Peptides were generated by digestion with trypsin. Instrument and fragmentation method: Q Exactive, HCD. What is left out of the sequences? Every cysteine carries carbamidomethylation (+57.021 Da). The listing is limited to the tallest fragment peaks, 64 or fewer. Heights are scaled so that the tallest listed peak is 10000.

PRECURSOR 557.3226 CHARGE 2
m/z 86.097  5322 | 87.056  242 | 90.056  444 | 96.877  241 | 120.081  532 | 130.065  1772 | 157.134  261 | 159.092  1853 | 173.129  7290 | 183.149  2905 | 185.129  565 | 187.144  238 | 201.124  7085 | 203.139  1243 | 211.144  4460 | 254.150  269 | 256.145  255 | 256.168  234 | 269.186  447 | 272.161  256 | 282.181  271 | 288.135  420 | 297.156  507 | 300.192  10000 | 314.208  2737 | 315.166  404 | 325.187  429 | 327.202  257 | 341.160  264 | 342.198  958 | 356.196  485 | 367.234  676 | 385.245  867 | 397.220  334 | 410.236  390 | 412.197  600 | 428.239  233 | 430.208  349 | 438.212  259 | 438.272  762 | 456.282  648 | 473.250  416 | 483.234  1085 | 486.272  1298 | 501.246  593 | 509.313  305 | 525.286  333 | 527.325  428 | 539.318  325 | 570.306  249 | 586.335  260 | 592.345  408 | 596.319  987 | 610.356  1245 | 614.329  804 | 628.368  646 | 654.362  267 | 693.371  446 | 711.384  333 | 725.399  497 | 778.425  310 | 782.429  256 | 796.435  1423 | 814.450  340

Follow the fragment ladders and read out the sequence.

Given a precursor m/z of 557.3226 and a charge of 2+, the neutral mass equals 1112.631 Da.

The y series goes from the C-terminus, and its starting value is water plus a proton (19.018):
y1 90.056: +71.038 = A
y2 203.139: +113.083 = L/I
y3 300.192: +97.053 = P
y4 486.272: +186.080 = W
The gap from the last y ion to the whole peptide (MH+) is 627.37, which corresponds to a gap, left open

b series from the N-terminal end, starting value H+ (1.007):
b2 201.124: +200.117 = maybe L/I + S, or T + V; order not shown
b3 314.208: +113.084 = L/I
b4 385.245: +71.037 = A
b5 456.282: +71.037 = A
b6 527.325: +71.043 = A
b7 628.368: +101.043 = T
b8 814.450: +186.082 = W
Last b -> MH+ - H2O (whole peptide): 281.18 = a gap, left open

From these steps alone: <gap 200.117>LAAATWPLA. Each L may be isoleucine.

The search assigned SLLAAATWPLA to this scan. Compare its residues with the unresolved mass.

The gap of 200.117 is SL, calculated 200.116.
The peptide's calculated mass is 1112.623 Da.

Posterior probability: 99%
Fragment matches: 90.056: y1, 203.139: y2, 300.192: y3, 486.272: y4, 201.124: b2, 314.208: b3, 385.245: b4, 456.282: b5, 527.325: b6, 628.368: b7, 814.450: b8, 185.129: y2-H2O, 282.181: y3-H2O, 711.384: y7-H2O, 367.234: b4-H2O, 438.272: b5-H2O, 509.313: b6-H2O, 610.356: b7-H2O, 796.435: b8-H2O, 173.129: a2, 183.149: internal PL-CO, 211.144: internal PL, 256.168: internal LAA, 288.135: internal TW, 315.166: internal AAAT, 327.202: internal LAAA, 430.208: internal AATW, 86.097: imm(L/I), 159.092: imm(W)